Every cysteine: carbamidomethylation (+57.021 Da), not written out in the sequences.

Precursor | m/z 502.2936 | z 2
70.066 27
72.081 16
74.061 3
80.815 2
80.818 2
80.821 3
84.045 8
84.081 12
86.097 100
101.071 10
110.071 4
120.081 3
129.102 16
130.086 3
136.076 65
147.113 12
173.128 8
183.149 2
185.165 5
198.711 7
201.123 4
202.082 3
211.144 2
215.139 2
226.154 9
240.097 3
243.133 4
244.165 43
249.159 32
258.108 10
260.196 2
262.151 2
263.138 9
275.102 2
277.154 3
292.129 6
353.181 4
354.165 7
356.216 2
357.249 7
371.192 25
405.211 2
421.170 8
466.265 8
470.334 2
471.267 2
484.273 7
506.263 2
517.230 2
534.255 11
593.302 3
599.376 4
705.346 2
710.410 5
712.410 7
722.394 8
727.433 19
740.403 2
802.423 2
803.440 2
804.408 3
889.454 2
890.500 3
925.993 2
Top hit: LYQEIIPK, probability 99%
Modified residues: none; Molecular formula: C48H78N10O13; Calculated mass: 1002.5750 Da; Explained intensity: 79%; Bond coverage: 7 of 7; Protein match: Putative l-lactate dehydrogenase (G4VRF8); Location: 111-118; Measured neutral mass: 1002.573 Da
Peak annotations: 147.113 (y1), 244.165 (y2), 357.249 (y3), 470.334 (y4), 599.376 (y5), 727.433 (y6), 890.500 (y7), 277.154 (b2), 405.211 (b3), 534.255 (b4), 129.102 (y1-18), 130.086 (y1-17), 226.154 (y2-18), 710.410 (y6-17), 517.230 (b4-17), 249.159 (a2), 506.263 (a4), 183.149 (IP-28 internal), 211.144 (IP internal), 215.139 (EI-28 internal), 240.097 (QE-18 internal), 243.133 (EI internal), 258.108 (QE internal), 292.129 (YQ internal), 353.181 (QEI-18 internal), 356.216 (EII internal), 371.192 (QEI internal), 421.170 (YQE internal), 484.273 (QEII internal), 70.066 (immonium P), 84.045 (immonium E-18), 84.081 (immonium K-17), 86.097 (immonium L/I), 101.071 (immonium Q), 136.076 (immonium Y)

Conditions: The analysed material came from Schistosoma mansoni. Proteolysis was carried out with trypsin. Measurements were performed with Q Exactive HF as the instrument.